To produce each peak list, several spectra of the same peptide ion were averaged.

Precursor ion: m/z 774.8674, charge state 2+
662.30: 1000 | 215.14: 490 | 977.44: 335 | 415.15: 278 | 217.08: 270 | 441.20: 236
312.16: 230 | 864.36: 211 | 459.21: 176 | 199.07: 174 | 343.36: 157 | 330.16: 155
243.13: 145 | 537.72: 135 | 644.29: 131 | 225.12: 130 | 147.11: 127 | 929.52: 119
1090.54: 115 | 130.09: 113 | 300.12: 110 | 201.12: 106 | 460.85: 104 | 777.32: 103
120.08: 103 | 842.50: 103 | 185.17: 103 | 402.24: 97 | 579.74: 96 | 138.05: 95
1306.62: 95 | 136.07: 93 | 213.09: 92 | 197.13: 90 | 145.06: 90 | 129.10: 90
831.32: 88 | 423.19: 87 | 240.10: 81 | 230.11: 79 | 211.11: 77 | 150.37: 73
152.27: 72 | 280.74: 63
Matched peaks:
- 662.30: y6
- 215.14: a2
- 977.44: y9
- 415.15: int DPSD
- 217.08: int SE
- 441.20: b4-H2O
- 312.16: b3-H2O
- 864.36: y8
- 459.21: b4
- 199.07: int SE-H2O
- 330.16: b3
- 243.13: b2
- 644.29: y6-H2O
- 225.12: b2-H2O
- 147.11: y1
- 1090.54: y10
- 130.09: y1-NH3
- 300.12: int SDP
- 201.12: int LS
- 777.32: y7
- 1306.62: y12
- 213.09: int DP
- 129.10: y1-H2O
Peptide matches: {"ELSEILSDPSDDTK": "99%"}
PTMs: none | Monoisotopic mass: 1547.7203 Da | Intensity explained: 71% | Bonds covered: 8 of 13 | Protein's organism: Homo sapiens

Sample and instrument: Biological source: Homo sapiens. Acquired with HCD fragmentation.